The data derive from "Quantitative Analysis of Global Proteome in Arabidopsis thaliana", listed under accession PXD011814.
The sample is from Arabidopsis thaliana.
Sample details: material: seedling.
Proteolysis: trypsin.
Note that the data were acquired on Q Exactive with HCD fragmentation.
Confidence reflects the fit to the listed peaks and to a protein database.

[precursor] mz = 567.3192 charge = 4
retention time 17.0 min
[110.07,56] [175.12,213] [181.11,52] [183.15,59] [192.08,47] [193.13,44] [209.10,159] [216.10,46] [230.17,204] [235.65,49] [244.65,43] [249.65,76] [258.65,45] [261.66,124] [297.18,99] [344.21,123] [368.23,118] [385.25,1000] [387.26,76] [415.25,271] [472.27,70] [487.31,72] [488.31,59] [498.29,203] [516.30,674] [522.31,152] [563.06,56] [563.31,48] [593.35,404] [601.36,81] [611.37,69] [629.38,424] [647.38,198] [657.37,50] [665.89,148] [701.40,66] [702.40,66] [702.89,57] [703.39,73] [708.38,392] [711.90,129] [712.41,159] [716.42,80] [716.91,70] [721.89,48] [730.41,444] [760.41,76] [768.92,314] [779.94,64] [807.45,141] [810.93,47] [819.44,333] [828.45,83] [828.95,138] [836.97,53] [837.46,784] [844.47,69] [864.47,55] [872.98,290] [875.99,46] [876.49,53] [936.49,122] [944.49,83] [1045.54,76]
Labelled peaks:
y1 +R	175.12
y3 +PI	385.25
y3²⁺	193.13
y4 +H	522.31
y4²⁺	261.66
y5 +A	593.35
y5²⁺	297.18
y6 +D	708.38
y7 +V	807.45
y8 +E	936.49
y9²⁺ +K[+229.1629]	647.38
y10²⁺ +E	711.90
y11²⁺ +N	768.92
y12²⁺ +T	819.44
y13²⁺ +L	875.99
b1 +[+229.1629]-N	344.21
b2 +A	415.25
b3 +T	516.30
b4 +L	629.38
b6 +TN	844.47
b8²⁺ +EK[+229.1629]	665.89
b9²⁺ +E	730.41
b10²⁺ +V	779.94
b11²⁺ +D	837.46
b12²⁺ +A	872.98
y3-NH3	368.23
y10-H2O²⁺	702.89
y11-NH3²⁺	760.41
y12-NH3²⁺	810.93
b3-H2O	498.29
b4-H2O	611.37
b8-NH3²⁺	657.37
b9-NH3²⁺	721.89
b11-H2O²⁺	828.45
b11-NH3²⁺	828.95
b12-NH3²⁺	864.47
a2	387.26
a3	488.31
precursor-NH3⁴⁺	563.06
internal AH-CO	181.11
internal AH	209.10
internal TN	216.10
internal K[+229.1629]EVD	701.40
internal TNEK[+229.1629]	702.40
imm(H)	110.07
intact tag	230.17
precursor-NH3⁴⁺ M+1	563.31
y10-H2O²⁺ M+1	703.39
y13²⁺ M+1	876.49
Likeliest peptide: [+229.1629]-NATLTNEK[+229.1629]EVDAHPIR, probability 0.75 or [+229.1629]-NATLTNEK[+229.1629]EVDAHPLR, probability 0.25